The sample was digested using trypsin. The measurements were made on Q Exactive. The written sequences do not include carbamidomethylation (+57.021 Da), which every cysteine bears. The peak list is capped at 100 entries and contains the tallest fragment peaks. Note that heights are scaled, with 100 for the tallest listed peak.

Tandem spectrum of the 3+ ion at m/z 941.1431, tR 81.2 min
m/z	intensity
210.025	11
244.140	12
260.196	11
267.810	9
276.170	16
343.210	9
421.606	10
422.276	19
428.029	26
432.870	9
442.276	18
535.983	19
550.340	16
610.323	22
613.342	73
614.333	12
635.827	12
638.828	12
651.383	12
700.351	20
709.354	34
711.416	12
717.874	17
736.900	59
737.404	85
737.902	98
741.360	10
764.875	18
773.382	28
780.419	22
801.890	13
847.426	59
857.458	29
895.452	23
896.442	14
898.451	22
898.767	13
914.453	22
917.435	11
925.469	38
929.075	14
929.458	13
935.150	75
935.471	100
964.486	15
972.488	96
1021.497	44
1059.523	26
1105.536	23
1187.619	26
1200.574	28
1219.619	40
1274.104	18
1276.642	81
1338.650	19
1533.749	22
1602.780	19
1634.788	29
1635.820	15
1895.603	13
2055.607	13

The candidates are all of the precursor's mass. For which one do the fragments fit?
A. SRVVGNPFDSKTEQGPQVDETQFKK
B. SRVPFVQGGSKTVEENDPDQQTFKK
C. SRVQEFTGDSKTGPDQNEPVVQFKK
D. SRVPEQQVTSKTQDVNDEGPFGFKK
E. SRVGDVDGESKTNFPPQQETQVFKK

A

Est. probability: 0.99
Fragment assignments:
b2+: 244.140
internal FK: 276.170
b3+: 343.210
y3+: 422.276
b4+: 442.276
y4+: 550.340
y10++: 610.323
b6+: 613.342
b12-H2O++: 635.827
y11++: 638.828
y5+: 651.383
b13-H2O++: 700.351
b13++: 709.354
b14-NH3++: 764.875
b14++: 773.382
y6+: 780.419
b15++: 801.890
b8+: 857.458
y7+: 895.452
b17++: 914.453
y16++: 925.469
p-H2O+++: 935.150
p-NH3+++: 935.471
b9+: 972.488
b19++: 1021.497
b10+: 1059.523
y9-NH3+: 1105.536
b11+: 1187.619
b22++: 1200.574
y10+: 1219.619
b23++: 1274.104
y11+: 1276.642
y13+: 1533.749
b15+: 1602.780
y14+: 1634.788